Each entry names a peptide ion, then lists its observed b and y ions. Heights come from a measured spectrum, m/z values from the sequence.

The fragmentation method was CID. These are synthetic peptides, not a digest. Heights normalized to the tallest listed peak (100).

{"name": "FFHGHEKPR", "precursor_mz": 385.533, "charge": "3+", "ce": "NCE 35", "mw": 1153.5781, "mass_to_charge": [430.728,504.262,362.198,295.144,272.172,313.645,400.267,529.309,666.368,333.688,442.214,378.167,626.283,723.390,265.158,175.119,490.741,755.326,200.637,489.224,136.589,216.605,245.116,883.421,860.449], "int": [100,38,26,12,10,7,6,6,5,5,4,3,2,2,2,2,1,1,1,1,1,1,1,1,1], "assignment": ["y7(2+)","y8(2+)","y6(2+)","b2","y2","b5(2+)","y3","y4","y5","y5(2+)","b7(2+)","b6(2+)","b5","y6","y4(2+)","y1","b8(2+)","b6","y3(2+)","b4","y2(2+)","b3(2+)","b4(2+)","b7","y7"]}

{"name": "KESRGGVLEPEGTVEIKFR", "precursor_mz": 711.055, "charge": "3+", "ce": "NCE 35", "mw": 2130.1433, "mass_to_charge": [956.516,588.325,692.409,1175.642,478.762,827.473,949.547,1002.031,591.809,563.366,937.510,784.899,670.844,791.477,475.277,450.282,905.489,892.525,620.320,414.240,841.441,322.187,527.288,652.846,720.378,1078.589,615.321,396.242,1182.611,501.278,357.698,346.708,539.798,979.023,815.944,258.145,446.766,558.299,714.389,1239.633,1304.684,787.433,279.653,345.177,1340.680,308.164,1053.569,282.187,1439.749,251.143,1568.792,1630.880], "int": [100,95,42,38,37,32,31,27,24,24,23,20,19,19,18,13,13,12,9,9,9,9,8,8,7,7,6,5,5,4,4,4,4,3,3,2,2,2,2,1,1,1,1,1,1,1,1,1,1,1,1,1], "assignment": ["b9","y10(2+)","y5","y10","b9(2+)","b8","y8","y18(2+)","b11(2+)","y4","y17(2+)","b15(2+)","b13(2+)","y6","y8(2+)","y3","b17(2+)","y7","b12(2+)","b8(2+)","b16(2+)","y2","b10(2+)","y11(2+)","b14(2+)","y9","b6","y6(2+)","b11","b4","b7(2+)","y5(2+)","y9(2+)","b18(2+)","y15(2+)","b2","y7(2+)","b5","b7","b12","y11","y14(2+)","b5(2+)","b3","b13","b6(2+)","b10","y4(2+)","b14","b4(2+)","b15","y15"]}

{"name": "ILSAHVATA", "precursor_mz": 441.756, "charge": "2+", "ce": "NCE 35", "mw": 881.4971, "mass_to_charge": [656.336,227.175,692.409,769.420,191.103,793.457,385.214,385.245,361.208,314.207,569.304,311.190,498.267,522.303,621.372,346.708,285.156,262.140,249.637], "int": [100,37,18,11,10,8,7,7,6,5,4,3,3,3,3,2,1,1,1], "assignment": ["y7","b2","b7","y8","y2","b8","y8(2+)","b4","y4","b3","y6","b6(2+)","y5","b5","b6","b7(2+)","y6(2+)","y3","y5(2+)"]}

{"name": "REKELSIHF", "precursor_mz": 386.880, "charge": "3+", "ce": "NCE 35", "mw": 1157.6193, "mass_to_charge": [497.277,414.246,503.261,166.086,272.148,328.690,303.145,616.345,286.151,543.289,416.229,428.748,308.676,437.245,372.206,252.134,745.388,656.373,373.198,856.489,207.627,743.405,152.076,501.766,873.483,1002.525], "int": [100,23,23,20,14,14,12,9,7,5,4,4,3,2,2,1,1,1,1,1,1,1,1,1,1,1], "assignment": ["b8(2+)","b3","y4","y1","b4(2+)","b5(2+)","y2","y5","b2","b4","y3","b7(2+)","y5(2+)","y7(2+)","b6(2+)","y4(2+)","y6","b5","y6(2+)","b7","b3(2+)","b6","y2(2+)","y8(2+)","y7","y8"]}

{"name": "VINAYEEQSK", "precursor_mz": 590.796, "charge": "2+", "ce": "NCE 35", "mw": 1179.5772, "mass_to_charge": [968.432,783.352,854.389,620.289,484.720,398.240,327.203,213.160,561.303,491.246,947.447,541.262,690.346,362.203,234.145,1034.479,819.388,1081.516,392.180,427.698], "int": [100,51,24,21,18,15,14,13,9,8,7,6,5,4,4,3,3,1,1,1], "assignment": ["y8","y6","y7","y5","y8(2+)","b4","b3","b2","b5","y4","b8","y9(2+)","b6","y3","y2","b9","b7","y9","y6(2+)","y7(2+)"]}

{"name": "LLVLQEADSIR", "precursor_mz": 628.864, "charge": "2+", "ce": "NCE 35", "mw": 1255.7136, "mass_to_charge": [818.400,931.484,690.342,1030.553,326.244,561.299,227.175,490.262,515.780,567.386,375.235,439.328,696.429,767.466,882.493,409.704,281.153,572.322,466.246,288.203,1082.609,969.525,1143.637,345.674,175.119], "int": [100,91,71,65,50,43,42,35,29,23,22,21,17,14,14,12,11,10,10,8,7,6,1,1,1], "assignment": ["y7","y8","y6","y9","b3","y5","b2","y4","y9(2+)","b5","y3","b4","b6","b7","b8","y7(2+)","y5(2+)","y10(2+)","y8(2+)","y2","b10","b9","y10","y6(2+)","y1"]}

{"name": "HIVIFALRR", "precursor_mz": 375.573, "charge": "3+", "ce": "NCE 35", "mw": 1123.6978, "mass_to_charge": [437.785,494.327,251.150,175.119,515.341,388.250,331.220,331.708,475.800,463.303,350.219,610.371,444.304,662.410,341.208,258.174,681.408,166.114,222.656,775.494,305.689,397.750,232.155,794.492,126.079], "int": [100,40,13,8,7,5,4,4,4,3,2,2,2,1,1,1,1,1,1,1,1,1,1,1,1], "assignment": ["y7(2+)","y8(2+)","b2","y1","y4","y6(2+)","y2","y5(2+)","b8(2+)","b4","b3","b5","y3","y5","b6(2+)","y4(2+)","b6","y2(2+)","y3(2+)","y6","b5(2+)","b7(2+)","b4(2+)","b7","b2(2+)"]}